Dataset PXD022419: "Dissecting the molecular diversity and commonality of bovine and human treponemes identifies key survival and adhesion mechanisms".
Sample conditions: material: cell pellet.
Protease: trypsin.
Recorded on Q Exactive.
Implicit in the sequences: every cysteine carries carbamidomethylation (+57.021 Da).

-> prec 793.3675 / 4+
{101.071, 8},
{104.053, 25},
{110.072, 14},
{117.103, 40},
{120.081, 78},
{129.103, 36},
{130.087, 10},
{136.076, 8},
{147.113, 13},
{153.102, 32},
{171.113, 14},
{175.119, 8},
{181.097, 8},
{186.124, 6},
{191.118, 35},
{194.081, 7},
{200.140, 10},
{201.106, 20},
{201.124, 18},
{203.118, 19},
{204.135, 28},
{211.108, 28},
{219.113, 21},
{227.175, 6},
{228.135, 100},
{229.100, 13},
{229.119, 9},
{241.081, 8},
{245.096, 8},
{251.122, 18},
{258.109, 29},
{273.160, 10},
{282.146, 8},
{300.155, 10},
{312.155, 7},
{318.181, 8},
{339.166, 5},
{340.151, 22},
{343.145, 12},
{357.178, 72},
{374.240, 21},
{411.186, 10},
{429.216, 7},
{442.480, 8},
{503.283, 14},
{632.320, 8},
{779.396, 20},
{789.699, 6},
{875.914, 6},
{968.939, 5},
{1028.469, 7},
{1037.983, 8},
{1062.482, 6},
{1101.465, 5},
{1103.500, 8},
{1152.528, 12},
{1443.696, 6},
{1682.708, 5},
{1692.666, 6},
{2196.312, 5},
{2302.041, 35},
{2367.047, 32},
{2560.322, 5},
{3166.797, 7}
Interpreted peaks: 147.11 y1, 204.14 y2, 374.24 y4, 503.28 y5, 632.32 y6, 779.40 y7, 1443.70 y13, 228.14 b2, 357.18 b3, 129.10 y1-H2O, 130.09 y1-NH3, 186.12 y2-H2O, 211.11 b2-NH3, 339.17 b3-H2O, 340.15 b3-NH3, 200.14 a2, 171.11 internal VA, 191.12 internal AF-CO, 201.11 internal PM-CO, 201.12 internal EV-CO, 219.11 internal AF, 229.10 internal PM, 229.12 internal EV, 245.10 internal M[Oxidation]P, 258.11 internal QE, 282.15 internal EVA-H2O, 300.16 internal EVA, 318.18 internal VAF, 343.15 internal PMN, 101.07 immonium Q, 104.05 immonium M, 110.07 immonium H, 120.08 immonium F, 136.08 immonium Y
ID: VQEVAFM[Oxidation]PMNASDGPHYGANMKFEEGLGK
Confidence: weak, 45%
Next best: VQEVAFMPM[Oxidation]NASDGPHYGANMKFEEGLGK (weak, 40%); VQEVAFMPMNASDGPHYGANM[Oxidation]KFEEGLGK (very weak, 10%)
From protein: 34 kDa membrane antigen (tpd, A0A0B7H054); Residues: 133-161; Observed mass: 3169.441 Da